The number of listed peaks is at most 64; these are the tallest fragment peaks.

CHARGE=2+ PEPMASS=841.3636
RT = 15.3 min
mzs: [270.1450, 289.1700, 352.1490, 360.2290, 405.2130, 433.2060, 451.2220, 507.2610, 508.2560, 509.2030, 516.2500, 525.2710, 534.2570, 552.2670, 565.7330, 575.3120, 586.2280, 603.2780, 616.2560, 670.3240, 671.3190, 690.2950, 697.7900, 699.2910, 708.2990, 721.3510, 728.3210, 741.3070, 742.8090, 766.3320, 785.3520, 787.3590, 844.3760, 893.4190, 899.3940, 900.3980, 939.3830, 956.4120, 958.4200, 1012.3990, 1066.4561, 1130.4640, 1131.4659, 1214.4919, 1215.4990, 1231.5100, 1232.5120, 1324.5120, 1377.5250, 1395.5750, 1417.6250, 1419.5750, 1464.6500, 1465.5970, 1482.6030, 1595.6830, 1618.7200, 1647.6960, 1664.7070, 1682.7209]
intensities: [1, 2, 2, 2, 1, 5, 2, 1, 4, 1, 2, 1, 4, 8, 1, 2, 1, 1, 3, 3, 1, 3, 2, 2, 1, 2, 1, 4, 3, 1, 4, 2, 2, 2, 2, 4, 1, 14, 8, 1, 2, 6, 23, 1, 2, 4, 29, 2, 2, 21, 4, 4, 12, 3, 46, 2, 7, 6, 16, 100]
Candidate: SISYTC(pam)GNDYM(ox)AAAK
Probability: 0.90
Lower-ranked matches: -
Theoretical neutral mass: 1680.7124 Da; Mass error: +0.2 ppm; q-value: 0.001; Stretches of unproven order: S1-I2, A12-K15
Peaks accounted for: 270.1450 b(3)-H2O, 360.2290 y(4), 433.2060 b(4)-H2O, 451.2220 b(4), 507.2610 y(5), 534.2570 b(5)-H2O, 552.2670 b(5), 565.7330 y(10)^2, 616.2560 y(11)^2, 670.3240 y(6), 697.7900 y(12)^2, 708.2990 b(6)-H2O, 721.3510 y(7)-CH4SO, 741.3070 y(13)^2, 785.3520 y(7), 899.3940 y(8), 939.3830 y(9)-NH3, 956.4120 y(9), 1012.3990 b(9), 1130.4640 y(10), 1214.4919 y(11)-NH3, 1231.5100 y(11)

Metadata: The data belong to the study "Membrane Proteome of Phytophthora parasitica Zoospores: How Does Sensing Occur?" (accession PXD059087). Source organism: Phytophthora nicotianae. The peptides come from proteins digested with trypsin. The instrument in this experiment was timsTOF Pro.